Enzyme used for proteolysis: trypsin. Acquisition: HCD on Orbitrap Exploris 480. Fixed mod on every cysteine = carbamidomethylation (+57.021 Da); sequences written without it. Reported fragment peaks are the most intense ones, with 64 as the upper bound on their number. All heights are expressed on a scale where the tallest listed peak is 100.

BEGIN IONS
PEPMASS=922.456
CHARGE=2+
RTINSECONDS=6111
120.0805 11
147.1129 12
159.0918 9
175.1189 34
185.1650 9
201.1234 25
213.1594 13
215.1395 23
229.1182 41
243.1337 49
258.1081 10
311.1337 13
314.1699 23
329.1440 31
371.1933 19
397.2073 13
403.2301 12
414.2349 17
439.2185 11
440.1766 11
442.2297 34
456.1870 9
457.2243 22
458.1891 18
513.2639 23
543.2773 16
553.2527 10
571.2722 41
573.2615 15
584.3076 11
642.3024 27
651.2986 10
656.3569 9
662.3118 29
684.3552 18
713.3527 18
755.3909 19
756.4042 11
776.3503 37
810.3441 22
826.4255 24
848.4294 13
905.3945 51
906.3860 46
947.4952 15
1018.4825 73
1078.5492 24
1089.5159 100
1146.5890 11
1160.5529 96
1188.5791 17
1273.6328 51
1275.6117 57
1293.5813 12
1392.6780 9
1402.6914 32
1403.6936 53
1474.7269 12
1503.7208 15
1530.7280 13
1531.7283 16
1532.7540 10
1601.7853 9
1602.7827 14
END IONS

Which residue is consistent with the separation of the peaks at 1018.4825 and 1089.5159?
Subtraction gives 71.0334, which matches the residue mass of alanine (A) (71.0371).

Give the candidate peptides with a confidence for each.
IEAGAELAALENGSDLDR (99%)

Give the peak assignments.
175.1189 = y1 | 201.1234 = int. DL-CO | 215.1395 = a2 | 229.1182 = int. DL | 243.1337 = b2 | 258.1081 = int. EAG | 314.1699 = b3 | 329.1440 = int. EAGA | 371.1933 = b4 | 403.2301 = y3 | 414.2349 = a5 | 442.2297 = b5 | 543.2773 = a6 | 553.2527 = b6-H2O | 571.2722 = b6 | 656.3569 = a7 | 662.3118 = y6 | 684.3552 = b7 | 755.3909 = b8 | 776.3503 = y7 | 826.4255 = b9 | 905.3945 = y8 | 1018.4825 = y9 | 1089.5159 = y10 | 1160.5529 = y11 | 1273.6328 = y12 | 1402.6914 = y13 | 1403.6936 = y13 M+1 | 1530.7280 = y15 | 1531.7283 = y15 M+1 | 1601.7853 = y16 | 1602.7827 = y16 M+1

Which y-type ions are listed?
y1, y3, y6, y7, y8, y9, y10, y11, y12, y13, y15 and y16.

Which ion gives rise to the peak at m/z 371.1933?
The ion observed at m/z 371.1933 is b4. It represents the first 4 residues (IEAG), charge 1+.

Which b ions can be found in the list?
b2, b3, b4, b5, b6, b7, b8 and b9.

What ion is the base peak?
m/z 1089.5159 represents y10, namely the last 10 residues (ALENGSDLDR), charge 1+.